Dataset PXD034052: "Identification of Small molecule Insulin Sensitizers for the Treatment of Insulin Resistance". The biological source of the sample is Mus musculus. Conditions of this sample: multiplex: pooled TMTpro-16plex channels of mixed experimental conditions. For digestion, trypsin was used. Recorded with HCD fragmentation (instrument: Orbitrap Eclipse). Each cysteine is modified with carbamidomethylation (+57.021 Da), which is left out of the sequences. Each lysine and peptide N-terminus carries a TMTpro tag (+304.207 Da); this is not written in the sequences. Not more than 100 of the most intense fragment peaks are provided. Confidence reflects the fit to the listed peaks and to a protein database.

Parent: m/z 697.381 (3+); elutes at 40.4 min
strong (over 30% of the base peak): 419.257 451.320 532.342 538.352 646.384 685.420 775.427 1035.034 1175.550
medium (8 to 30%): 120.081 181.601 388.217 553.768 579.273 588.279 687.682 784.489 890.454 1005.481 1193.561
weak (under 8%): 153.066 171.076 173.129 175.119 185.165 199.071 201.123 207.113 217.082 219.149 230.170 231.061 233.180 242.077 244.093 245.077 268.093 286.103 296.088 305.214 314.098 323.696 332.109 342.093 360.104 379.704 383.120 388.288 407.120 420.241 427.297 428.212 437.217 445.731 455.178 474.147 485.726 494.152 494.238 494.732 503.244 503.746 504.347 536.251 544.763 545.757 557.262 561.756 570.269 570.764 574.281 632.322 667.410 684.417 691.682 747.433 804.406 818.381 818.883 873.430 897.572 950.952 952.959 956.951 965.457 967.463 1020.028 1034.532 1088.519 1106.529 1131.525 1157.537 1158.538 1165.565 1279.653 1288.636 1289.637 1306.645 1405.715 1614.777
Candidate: NLNEDDTSLVFSK, 99%
Mods: only the fixed ones | Elemental formula: C79[13C]14H150N18[15N]4O31 | Calculated mass: 2089.1188 Da | Share of listed intensity explained: 66% | Bond coverage: 12 of 12 | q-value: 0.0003 | Protein: Neurolysin, mitochondrial (Nln, Q91YP2) | Position in protein: 205-217 | Protein's organism: Mus musculus | Measured neutral mass: 2089.121 Da | Stretches of unproven order: none
Interpreted peaks:
120.081 immonium F
173.129 internal SL-CO
199.071 internal DT-H2O
201.123 internal SL
217.082 internal DT
231.061 internal DD
244.093 internal NE
245.077 internal ED
305.214 tag ion
314.098 internal DDT-H2O
332.109 internal DDT
342.093 internal EDD-H2O
360.104 internal EDD
419.257 b1
451.320 y1
474.147 internal NEDD
504.347 a2
532.342 b2
538.352 y2
646.384 b3
667.410 y3-H2O
685.420 y3
747.433 a4
775.427 b4
784.489 y4
873.430 b5-NH3
890.454 b5
897.572 y5
1005.481 b6
1088.519 b7-H2O
1106.529 b7
1165.565 a8
1175.550 b8-H2O
1193.561 b8
1288.636 b9-H2O
1289.637 b9-H2O iso1
1306.645 b9
1405.715 b10